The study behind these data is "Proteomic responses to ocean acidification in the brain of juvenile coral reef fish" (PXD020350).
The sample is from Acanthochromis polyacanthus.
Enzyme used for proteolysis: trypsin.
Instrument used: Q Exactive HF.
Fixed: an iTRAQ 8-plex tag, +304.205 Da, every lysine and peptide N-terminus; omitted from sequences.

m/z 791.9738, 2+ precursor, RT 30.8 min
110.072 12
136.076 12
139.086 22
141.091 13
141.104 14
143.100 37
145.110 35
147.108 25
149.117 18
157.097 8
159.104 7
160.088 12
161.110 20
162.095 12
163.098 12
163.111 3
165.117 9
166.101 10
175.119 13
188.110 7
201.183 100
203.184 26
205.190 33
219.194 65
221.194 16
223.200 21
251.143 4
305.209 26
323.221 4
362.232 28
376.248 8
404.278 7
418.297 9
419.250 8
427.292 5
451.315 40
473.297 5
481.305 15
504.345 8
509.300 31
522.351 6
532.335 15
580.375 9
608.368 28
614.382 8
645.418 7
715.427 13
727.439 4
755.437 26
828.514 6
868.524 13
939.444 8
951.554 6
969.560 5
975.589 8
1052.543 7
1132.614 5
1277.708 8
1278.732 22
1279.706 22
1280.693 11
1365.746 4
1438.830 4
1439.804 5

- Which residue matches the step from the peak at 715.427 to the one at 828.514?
  The separation is 113.087, consistent with leucine or isoleucine (L/I) at residue mass 113.084.

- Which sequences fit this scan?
  GFVFITYK (0.99)

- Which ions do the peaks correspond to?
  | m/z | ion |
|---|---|
| 136.08 | immonium Y |
| 305.21 | whole tag |
| 362.23 | b1+ |
| 451.32 | y1+ |
| 481.31 | a2+ |
| 509.30 | b2+ |
| 580.38 | a3+ |
| 608.37 | b3+ |
| 614.38 | y2+ |
| 715.43 | y3+ |
| 727.44 | a4+ |
| 755.44 | b4+ |
| 828.51 | y4+ |
| 868.52 | b5+ |
| 951.55 | b6-H2O+ |
| 969.56 | b6+ |
| 975.59 | y5+ |
| 1132.61 | b7+ |